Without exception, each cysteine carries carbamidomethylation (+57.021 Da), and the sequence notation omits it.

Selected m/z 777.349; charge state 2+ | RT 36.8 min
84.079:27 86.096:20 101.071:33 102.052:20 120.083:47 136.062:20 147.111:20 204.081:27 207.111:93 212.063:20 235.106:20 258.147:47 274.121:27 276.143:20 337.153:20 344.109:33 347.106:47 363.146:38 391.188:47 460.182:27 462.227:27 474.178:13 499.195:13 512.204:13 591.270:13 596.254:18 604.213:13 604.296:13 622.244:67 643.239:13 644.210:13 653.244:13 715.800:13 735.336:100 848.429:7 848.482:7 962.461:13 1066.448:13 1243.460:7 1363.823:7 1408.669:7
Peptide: GASFDNNIICADEK
Chance of being right: 0.99
Other possibilities: nothing close
Modifications: only the fixed ones
Chemical formula: C64H100N18O25S
Intensity explained: 65%
Measured neutral mass: 1552.683 Da
Order taken from the database: G1-F4, D5-N6, D12-E13
Assigned peaks: y1 at 147.111, y3 at 391.188, y4 at 462.227, y5 at 622.244, y6 at 735.336, y7 at 848.429, y8 at 962.461, y10(2+) at 596.254, y2-18 at 258.147, b5-18 at 460.182, a2 at 101.071, int(SF-28) at 207.111, int(SF) at 235.106, int(IC) at 274.121, int(CAD) at 347.106, Imm-K-17 at 84.079, Imm-L/I at 86.096, Imm-F at 120.083

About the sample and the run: Protease used: trypsin.